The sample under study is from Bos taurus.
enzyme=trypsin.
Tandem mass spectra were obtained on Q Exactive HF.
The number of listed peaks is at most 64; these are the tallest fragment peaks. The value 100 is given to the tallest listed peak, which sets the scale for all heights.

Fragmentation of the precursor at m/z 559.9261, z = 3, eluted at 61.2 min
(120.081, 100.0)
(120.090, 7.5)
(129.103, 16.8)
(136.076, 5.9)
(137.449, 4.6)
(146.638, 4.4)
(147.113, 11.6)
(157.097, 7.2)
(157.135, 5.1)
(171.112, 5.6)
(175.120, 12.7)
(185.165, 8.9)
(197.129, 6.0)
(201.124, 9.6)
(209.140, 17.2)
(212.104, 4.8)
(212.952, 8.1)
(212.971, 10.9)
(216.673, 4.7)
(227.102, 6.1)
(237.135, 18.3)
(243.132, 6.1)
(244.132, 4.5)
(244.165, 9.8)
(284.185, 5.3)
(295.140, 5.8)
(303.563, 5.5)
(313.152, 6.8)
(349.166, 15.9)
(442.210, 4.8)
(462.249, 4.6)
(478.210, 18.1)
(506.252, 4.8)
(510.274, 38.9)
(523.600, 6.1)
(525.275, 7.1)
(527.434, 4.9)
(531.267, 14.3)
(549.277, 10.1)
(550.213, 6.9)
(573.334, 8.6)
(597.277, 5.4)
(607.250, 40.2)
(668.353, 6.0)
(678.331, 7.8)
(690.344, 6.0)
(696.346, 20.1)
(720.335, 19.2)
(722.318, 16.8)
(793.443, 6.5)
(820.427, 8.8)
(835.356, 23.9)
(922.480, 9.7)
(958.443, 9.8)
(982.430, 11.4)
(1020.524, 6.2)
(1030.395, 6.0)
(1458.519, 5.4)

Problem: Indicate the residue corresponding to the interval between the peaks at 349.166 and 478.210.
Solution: Observed 129.044, residue mass 129.043, matched to glutamate (E).

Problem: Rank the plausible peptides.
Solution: HVPGASFFDIEEC[Propionamide]R
How sure: high
Other contenders: none

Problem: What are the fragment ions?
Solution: immonium F = 120.081, y1 = 175.120, int VP = 197.129, a2 = 209.140, b2 = 237.135, int IE = 243.132, int PGAS = 313.152, y2 = 349.166, b5 = 462.249, y3 = 478.210, b6-H2O = 531.267, b6 = 549.277, y4 = 607.250, a7 = 668.353, b7-H2O = 678.331, b7 = 696.346, y5 = 720.335, y6 = 835.356, b9 = 958.443, y7 = 982.430

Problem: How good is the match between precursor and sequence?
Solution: Expected m/z 559.9278; deviation -3.1 ppm.

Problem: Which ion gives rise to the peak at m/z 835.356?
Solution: The signal at m/z 835.356 is annotated y6: the last 6 residues (DIEECR), charge 1+.

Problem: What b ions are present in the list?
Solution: b2, b5, b6, b7 and b9.

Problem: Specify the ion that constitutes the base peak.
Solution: The peak at m/z 120.081 is assigned to immonium F, which represents the immonium ion of phenylalanine.